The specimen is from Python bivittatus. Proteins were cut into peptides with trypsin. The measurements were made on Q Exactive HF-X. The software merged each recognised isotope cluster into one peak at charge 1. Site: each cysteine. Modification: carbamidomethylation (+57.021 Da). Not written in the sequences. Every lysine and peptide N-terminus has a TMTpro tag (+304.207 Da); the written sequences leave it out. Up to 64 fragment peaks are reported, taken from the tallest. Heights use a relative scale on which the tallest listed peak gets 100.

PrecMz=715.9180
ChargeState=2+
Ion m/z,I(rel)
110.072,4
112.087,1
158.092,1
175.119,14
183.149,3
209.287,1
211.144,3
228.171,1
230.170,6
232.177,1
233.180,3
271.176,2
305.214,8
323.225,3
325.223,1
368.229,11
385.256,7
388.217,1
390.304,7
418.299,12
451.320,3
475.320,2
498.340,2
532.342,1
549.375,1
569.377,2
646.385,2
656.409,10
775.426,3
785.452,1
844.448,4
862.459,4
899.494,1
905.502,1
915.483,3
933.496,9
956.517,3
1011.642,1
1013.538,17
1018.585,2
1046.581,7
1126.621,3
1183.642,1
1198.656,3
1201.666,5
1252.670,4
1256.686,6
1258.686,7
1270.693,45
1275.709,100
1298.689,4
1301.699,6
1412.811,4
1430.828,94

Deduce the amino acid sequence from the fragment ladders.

Charge 2+ and m/z 715.9180 put the neutral mass of the precursor at 1429.821 Da.

y ladder, starting at 19.018 for water plus a proton, read from the C-terminus:
y1 175.119: +156.101 = R
y3 385.256: +210.137 = possibly L/I + P (order not shown)
y4 498.340: +113.084 = L/I
y5 569.377: +71.037 = A
y6 656.409: +87.032 = S
y7 785.452: +129.043 = E
y8 899.494: +114.042 = N
y9 956.517: +57.023 = G
y10 1013.538: +57.021 = G
Subtract the last y ion from the whole peptide (MH+): 417.29 = L/I with the terminal +304.21

We read the b series from the N-terminus, starting from a proton (1.007):
b1 418.299: +417.292 = L/I with the terminal +304.21
b2 475.320: +57.021 = G
b3 532.342: +57.022 = G
b4 646.385: +114.043 = N
b5 775.426: +129.041 = E
b6 862.459: +87.033 = S
b7 933.496: +71.037 = A
b8 1046.581: +113.085 = L/I
Taking water and the last b ion from MH+ leaves 366.24 = an unresolved gap

What the steps support is LGGNESAL(210.137 Da)R; they leave the rest open. L is written for L/I.

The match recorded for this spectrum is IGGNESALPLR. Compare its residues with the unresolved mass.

PL accounts for the 210.137 gap (calc. 210.137).
Calculated mass 1429.821 Da; observed 1429.821 Da.

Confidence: near certain, 99%
Assignments: imm. R-NH3 at 112.087, y1-NH3 at 158.092, y1 at 175.119, y2-NH3 at 271.176, cleaved tag at 305.214, y3-NH3 at 368.229, y3 at 385.256, a1 at 390.304, b1 at 418.299, b2 at 475.320, y4 at 498.340, b3 at 532.342, y5 at 569.377, b4 at 646.385, y6 at 656.409, b5 at 775.426, y7 at 785.452, b6-H2O at 844.448, b6 at 862.459, y8 at 899.494, a7 at 905.502, b7-H2O at 915.483, b7 at 933.496, y9 at 956.517, y10 at 1013.538, a8 at 1018.585, b8 at 1046.581, p at 1430.828